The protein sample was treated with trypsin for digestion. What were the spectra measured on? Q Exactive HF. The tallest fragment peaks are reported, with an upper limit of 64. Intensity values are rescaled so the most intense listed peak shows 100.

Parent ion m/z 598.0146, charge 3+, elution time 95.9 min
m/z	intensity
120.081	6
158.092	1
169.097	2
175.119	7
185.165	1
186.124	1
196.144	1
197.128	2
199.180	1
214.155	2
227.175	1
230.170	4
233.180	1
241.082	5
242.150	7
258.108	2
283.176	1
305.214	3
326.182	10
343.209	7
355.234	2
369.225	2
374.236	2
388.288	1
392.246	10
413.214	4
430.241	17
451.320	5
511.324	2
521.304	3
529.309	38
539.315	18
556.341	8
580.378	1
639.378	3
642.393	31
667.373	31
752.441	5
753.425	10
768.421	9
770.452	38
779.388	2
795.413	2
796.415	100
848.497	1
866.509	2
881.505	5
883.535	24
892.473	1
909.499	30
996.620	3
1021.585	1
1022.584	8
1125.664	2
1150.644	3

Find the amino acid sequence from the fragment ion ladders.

Converting the precursor at m/z 598.0146 (3+) to neutral mass gives 1791.022 Da.

y ions read from the C-terminal end; the starting point is water plus a proton (19.018):
y1 175.119: +156.101 = R
y3 343.209: +168.090 = possibly A + P (order not shown)
y4 430.241: +87.032 = S
y5 529.309: +99.068 = V
y6 642.393: +113.084 = L/I
y7 770.452: +128.059 = Q
y8 883.535: +113.083 = L/I
y9 996.620: +113.085 = L/I
y10 1125.664: +129.044 = E
Final y -> MH+: 666.37 = a gap (residues unknown)

b-ion series, N-terminus onward, starting at 1.007 (a proton):
b1 392.246: +391.239 = S with the terminal +304.21
b2 539.315: +147.069 = F
b3 667.373: +128.058 = Q
b4 796.415: +129.042 = E
b5 909.499: +113.084 = L/I
b6 1022.584: +113.085 = L/I
b7 1150.644: +128.060 = Q

Result: [+304.2071]-SFQELLQLVS{168.090}R, incomplete where a mass is shown. I and L are not distinguished.

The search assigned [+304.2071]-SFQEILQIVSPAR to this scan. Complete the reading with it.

- PA: calculated 168.090, observed 168.090
The peptide's calculated mass is 1791.022 Da.

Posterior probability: 99%
Explained peaks: y1 at 175.119; y3 at 343.209; y4 at 430.241; y5 at 529.309; y6 at 642.393; y7 at 770.452; y8 at 883.535; y9 at 996.620; y10 at 1125.664; b1 at 392.246; b2 at 539.315; b3 at 667.373; b4 at 796.415; b5 at 909.499; b6 at 1022.584; b7 at 1150.644; y1-17 at 158.092; y3-17 at 326.182; y4-17 at 413.214; y7-18 at 752.441; y7-17 at 753.425; y8-17 at 866.509; b2-18 at 521.304; b4-17 at 779.388; b5-17 at 892.473; a2 at 511.324; a3 at 639.378; a4 at 768.421; a5 at 881.505; int. PA at 169.097; int. IL-28 at 199.180; int. LQ-28 at 214.155; int. IL at 227.175; int. LQ at 242.150; int. QE at 258.108; int. ILQ at 355.234; F immonium at 120.081; tag ion at 305.214